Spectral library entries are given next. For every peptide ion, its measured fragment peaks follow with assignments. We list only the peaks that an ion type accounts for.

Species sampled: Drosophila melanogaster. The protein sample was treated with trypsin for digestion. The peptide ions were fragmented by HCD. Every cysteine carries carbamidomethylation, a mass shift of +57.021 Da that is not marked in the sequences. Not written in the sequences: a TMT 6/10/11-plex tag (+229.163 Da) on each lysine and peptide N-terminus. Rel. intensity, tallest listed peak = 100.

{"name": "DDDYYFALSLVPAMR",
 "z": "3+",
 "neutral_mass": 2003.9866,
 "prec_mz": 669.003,
 "mz_values": [104.053, 120.081, 136.076, 141.102, 157.134, 158.092, 169.097, 173.129, 175.119, 185.128, 201.123, 230.171, 289.133, 345.197, 457.223, 460.224, 474.249, 573.318, 575.251, 686.400, 710.321, 738.315, 773.433, 873.383, 901.378, 1048.446, 1119.484],
 "intensity_values": [16, 100, 73, 10, 7, 20, 24, 8, 40, 7, 14, 23, 15, 7, 33, 11, 34, 20, 99, 6, 10, 53, 18, 20, 48, 10, 6],
 "label": ["immonium M", "immonium F", "immonium Y", "internal PA-CO", "internal AL-CO", "y1-NH3+", "internal PA", "internal LS-CO", "y1+", "internal AL", "internal LS", "cleaved tag", "y2-NH3+", "b1+", "y4-NH3+", "b2+", "y4+", "y5+", "b3+", "y6+", "a4+", "b4+", "y7+", "a5+", "b5+", "b6+", "b7+"]}
Reliability: almost certain

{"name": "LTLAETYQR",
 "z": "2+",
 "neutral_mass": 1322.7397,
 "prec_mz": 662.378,
 "mz_values": [112.087, 136.076, 158.093, 175.119, 230.171, 286.151, 315.260, 343.255, 444.303, 557.387, 567.290, 628.424, 757.468, 767.369, 840.504, 858.515, 880.453, 981.502],
 "intensity_values": [15, 67, 25, 82, 100, 11, 16, 23, 16, 14, 15, 16, 25, 7, 8, 12, 8, 20],
 "label": ["immonium R-NH3", "immonium Y", "y1-NH3+", "y1+", "cleaved tag", "y2-NH3+", "a1+", "b1+", "b2+", "b3+", "y4+", "b4+", "b5+", "y6+", "b6-H2O+", "b6+", "y7+", "y8+"]}
Reliability: almost certain

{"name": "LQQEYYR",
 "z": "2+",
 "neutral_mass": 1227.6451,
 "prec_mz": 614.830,
 "mz_values": [112.087, 136.076, 158.093, 175.119, 230.171, 240.098, 257.125, 258.109, 299.140, 315.260, 321.156, 327.135, 338.183, 343.255, 368.157, 386.167, 421.172, 443.319, 471.314, 484.220, 501.246, 571.378, 599.372, 606.317, 630.289, 700.421, 711.389, 728.415, 741.321, 758.347, 863.484, 868.394, 869.380, 886.406, 891.479],
 "intensity_values": [10, 100, 20, 60, 71, 13, 6, 6, 9, 18, 21, 3, 8, 27, 4, 7, 4, 5, 32, 5, 25, 8, 31, 3, 6, 18, 4, 62, 3, 7, 13, 4, 6, 19, 19],
 "label": ["immonium R-NH3", "immonium Y", "y1-NH3+", "y1+", "cleaved tag", "internal QE-H2O", "internal QQ", "internal QE", "internal YY-CO", "a1+", "y2-NH3+", "internal YY", "y2+", "b1+", "internal QQE-H2O", "internal QQE", "internal QEY", "a2+", "b2+", "y3-NH3+", "y3+", "a3+", "b3+", "precursor-NH3++", "y4+", "a4+", "b4-NH3+", "b4+", "y5-NH3+", "y5+", "a5+", "y6-H2O+", "y6-NH3+", "y6+", "b5+"]}
Reliability: almost certain

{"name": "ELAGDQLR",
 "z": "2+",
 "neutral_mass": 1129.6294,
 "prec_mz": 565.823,
 "mz_values": [102.055, 112.087, 158.092, 175.119, 230.170, 244.093, 271.176, 288.203, 301.114, 331.217, 357.177, 359.212, 398.251, 416.261, 472.297, 543.334, 600.356, 715.384, 772.430, 843.441],
 "intensity_values": [9, 8, 26, 100, 95, 16, 10, 58, 9, 16, 17, 44, 9, 45, 28, 17, 29, 49, 16, 11],
 "label": ["immonium E", "immonium R-NH3", "y1-NH3+", "y1+", "cleaved tag", "internal AGD", "y2-NH3+", "y2+", "internal GDQ", "a1+", "internal DQL", "b1+", "y3-H2O+", "y3+", "b2+", "b3+", "b4+", "b5+", "y7+", "b6+"]}
Reliability: almost certain

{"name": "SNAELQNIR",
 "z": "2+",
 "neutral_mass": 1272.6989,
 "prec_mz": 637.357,
 "mz_values": [112.087, 157.109, 158.092, 175.119, 230.170, 289.207, 315.129, 317.203, 431.245, 474.288, 502.282, 603.329, 631.324, 643.387, 716.414, 744.410, 872.464],
 "intensity_values": [7, 10, 20, 100, 86, 8, 11, 14, 12, 11, 20, 17, 54, 13, 9, 10, 8],
 "label": ["immonium R-NH3", "y1-H2O+", "y1-NH3+", "y1+", "cleaved tag", "a1+", "internal NAE", "b1+", "b2+", "a3+", "b3+", "a4+", "b4+", "y5+", "a5+", "b5+", "b6+"]}
Reliability: almost certain